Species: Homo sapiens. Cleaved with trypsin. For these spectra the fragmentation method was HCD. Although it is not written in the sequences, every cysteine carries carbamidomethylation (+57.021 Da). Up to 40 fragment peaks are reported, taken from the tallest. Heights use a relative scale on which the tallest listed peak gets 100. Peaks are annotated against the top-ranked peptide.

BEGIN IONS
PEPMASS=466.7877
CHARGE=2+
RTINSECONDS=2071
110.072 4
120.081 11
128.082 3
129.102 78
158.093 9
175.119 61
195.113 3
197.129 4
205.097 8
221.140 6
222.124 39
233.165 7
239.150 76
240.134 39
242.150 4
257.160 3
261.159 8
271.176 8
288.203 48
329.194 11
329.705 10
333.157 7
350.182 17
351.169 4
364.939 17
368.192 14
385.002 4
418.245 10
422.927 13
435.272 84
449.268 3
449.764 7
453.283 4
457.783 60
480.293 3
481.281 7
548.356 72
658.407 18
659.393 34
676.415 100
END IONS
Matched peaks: 175.119 y1 +R; 288.203 y2 +L; 435.272 y3 +F; 548.356 y4 +I; 676.415 y5 +Q; 257.160 b2 +QK; 158.093 y1-NH3; 271.176 y2-NH3; 418.245 y3-NH3; 659.393 y5-NH3; 239.150 b2-H2O; 240.134 b2-NH3; 368.192 b3-NH3; 480.293 b4-H2O; 481.281 b4-NH3; 457.783 prec-H2O^2; 233.165 internal IF-CO; 242.150 internal QI; 261.159 internal IF; 120.081 immonium F
Putative peptide: QKQIFLR, 0.99
Modifications: none
Formula: C43H73N13O10
Mass error: +0.5 ppm
Intensity explained: 72%
Bonds covered: 5 of 6
Protein's organism: Homo sapiens
Neutral mass: 931.561 Da
Stretches of unproven order: Q1-K2